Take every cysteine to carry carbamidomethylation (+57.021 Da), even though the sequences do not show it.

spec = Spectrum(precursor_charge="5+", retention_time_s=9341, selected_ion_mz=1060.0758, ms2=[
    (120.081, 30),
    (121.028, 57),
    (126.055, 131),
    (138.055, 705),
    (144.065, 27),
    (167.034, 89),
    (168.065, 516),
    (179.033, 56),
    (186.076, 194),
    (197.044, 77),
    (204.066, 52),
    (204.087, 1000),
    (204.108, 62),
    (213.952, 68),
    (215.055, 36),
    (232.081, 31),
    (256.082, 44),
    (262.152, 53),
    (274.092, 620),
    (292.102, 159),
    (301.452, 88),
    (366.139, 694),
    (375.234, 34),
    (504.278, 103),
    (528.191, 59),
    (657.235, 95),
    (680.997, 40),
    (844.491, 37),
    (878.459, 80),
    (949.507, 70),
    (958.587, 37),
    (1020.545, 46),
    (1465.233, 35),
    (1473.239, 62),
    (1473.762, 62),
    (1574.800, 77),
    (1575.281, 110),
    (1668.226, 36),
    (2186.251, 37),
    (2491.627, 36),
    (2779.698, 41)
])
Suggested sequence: VVHAAESALAAFNAQSNGSYLQLVEISR with an N-glycan of about 2351 Da, composition not settled
Confidence in the match: 0.90
Precursor neutral mass: 5295.343 Da
Ion assignments: 204.087 [oxonium HexNAc], 138.055 [oxonium HexNAc fragment], 366.139 [oxonium HexHexNAc], 274.092 [oxonium NeuAc-H2O], 168.065 [oxonium HexNAc-2H2O], 186.076 [oxonium HexNAc-H2O], 292.102 [oxonium NeuAc], 504.278 [y4], 657.235 [oxonium HexHexNAcNeuAc], 878.459 [b9], 1574.800 [Y1^2+], 949.507 [b10], 1473.239 [Y0^2+], 528.191 [oxonium Hex2HexNAc], 262.152 [y2], 1020.545 [b11], 844.491 [y7], 375.234 [y3], 120.081 [imm(F)], 144.065 [oxonium HexNAc fragment]

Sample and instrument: The sample was prepared from Sus scrofa domesticus. The digestion used trypsin. Fragmentation by HCD; spectra measured on Q Exactive HF.